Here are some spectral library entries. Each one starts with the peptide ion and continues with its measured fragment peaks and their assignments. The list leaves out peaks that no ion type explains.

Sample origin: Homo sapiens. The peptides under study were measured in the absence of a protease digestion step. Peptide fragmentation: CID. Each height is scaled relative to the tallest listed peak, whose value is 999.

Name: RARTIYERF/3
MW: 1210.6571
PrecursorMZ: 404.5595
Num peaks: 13
192.626 197 b3++
307.649 172 y4++
322.187 507 y2
381.224 218 b6++
445.745 999 b7++
451.229 280 y3
468.267 396 b4-NH3
515.281 238 b8-NH3++
528.285 159 y8++
581.351 201 b5-NH3
614.292 761 y4
727.378 207 y5
828.424 143 y6
P(correct): 0.99

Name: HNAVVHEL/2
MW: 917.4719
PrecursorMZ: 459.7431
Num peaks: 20
235.081 38 b2-NH3
243.134 204 y2-H2O
252.108 209 b2
267.109 35 internal-HE
305.135 40 b3-H2O
323.147 34 b3
329.674 330 b6++
380.197 96 y3-H2O
385.682 32 b7-NH3++
394.196 999 b7++
398.204 132 y3
422.215 38 b4
497.273 50 y4
504.256 42 b5-NH3
521.283 228 b5
596.341 46 y5
640.334 41 b6-H2O
658.343 319 b6
667.378 219 y6
781.420 263 y7
P(correct): 0.99

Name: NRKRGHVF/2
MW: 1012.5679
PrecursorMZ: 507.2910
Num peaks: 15
254.124 144 b2-NH3
265.154 78 y2
271.150 108 b2
366.703 221 b6-NH3++
375.217 207 b6++
399.246 87 b3
402.210 77 y3
416.238 999 b7-NH3++
424.751 959 b7++
450.268 93 y7++
459.234 119 y4
555.347 136 b4
615.335 122 y5
732.399 131 b6-NH3
743.430 393 y6
P(correct): 0.99

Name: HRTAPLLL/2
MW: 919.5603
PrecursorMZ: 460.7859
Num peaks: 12
245.186 59 y2
282.155 12 b5++
294.167 25 b2
324.227 17 internal-PLL
338.697 139 b6++
386.235 80 b7-H2O++
395.239 999 b7++
455.323 24 y4
466.252 35 b4
658.379 10 b6-H2O
676.388 236 b6
789.473 66 b7
P(correct): 0.99